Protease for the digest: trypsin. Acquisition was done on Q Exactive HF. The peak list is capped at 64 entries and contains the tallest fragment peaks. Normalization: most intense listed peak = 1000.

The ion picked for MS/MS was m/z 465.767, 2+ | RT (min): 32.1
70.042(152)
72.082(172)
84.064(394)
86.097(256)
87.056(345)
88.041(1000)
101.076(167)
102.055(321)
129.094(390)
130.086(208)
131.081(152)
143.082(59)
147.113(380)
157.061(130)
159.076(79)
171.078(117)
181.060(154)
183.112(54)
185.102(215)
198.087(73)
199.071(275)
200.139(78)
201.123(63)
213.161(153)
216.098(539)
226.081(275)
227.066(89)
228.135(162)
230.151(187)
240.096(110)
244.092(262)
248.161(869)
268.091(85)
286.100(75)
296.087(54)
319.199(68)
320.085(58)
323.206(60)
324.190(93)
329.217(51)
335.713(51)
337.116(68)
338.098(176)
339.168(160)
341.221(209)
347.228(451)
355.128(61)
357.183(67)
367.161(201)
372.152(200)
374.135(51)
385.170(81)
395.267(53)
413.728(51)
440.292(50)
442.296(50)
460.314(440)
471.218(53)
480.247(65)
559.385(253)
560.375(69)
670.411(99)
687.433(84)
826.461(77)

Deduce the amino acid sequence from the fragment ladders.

Precursor m/z 465.767 at 2+ works out to 929.519 Da neutral mass.

y series | from C-terminus | start H2O + H+ (19.018):
y1 147.113: +128.095 = K
y2 248.161: +101.048 = T
y3 347.228: +99.067 = V
y4 460.314: +113.086 = L/I
y5 559.385: +99.071 = V
y6 687.433: +128.048 = Q
Delta (MH+ - last y): 243.09 = a gap that fits D + Q, or E + N, or G + W (order open)

b ladder, read from the N-terminal end, beginning with a proton (1.007):
b2 244.092: +243.085 = a gap that fits D + Q, or E + N, or G + W (order open)
b3 372.152: +128.060 = Q
b4 471.218: +99.066 = V

These steps get as far as [gap 243.085]QVLVTK, leaving the gaps open. Leu and Ile weigh the same, so both are written L.

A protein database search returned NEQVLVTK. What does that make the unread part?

243.085 = NE (calculated 243.086)
Whole peptide: calculated 929.518 Da, measured 929.519.

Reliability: almost certain
Peak assignments:
y1	147.113
y2	248.161
y3	347.228
y4	460.314
y5	559.385
y6	687.433
b2	244.092
b3	372.152
b4	471.218
y1-NH3	130.086
y2-H2O	230.151
y3-H2O	329.217
y4-H2O	442.296
y6-NH3	670.411
y6-NH3²⁺	335.713
b2-H2O	226.081
b2-NH3	227.066
b3-NH3	355.128
a1	87.056
a2	216.098
int. VT-H2O	183.112
int. QV-CO	200.139
int. VT	201.123
int. VL	213.161
int. QV	228.135
int. QVL	341.221
imm. V	72.082
imm. L/I	86.097
imm. E	102.055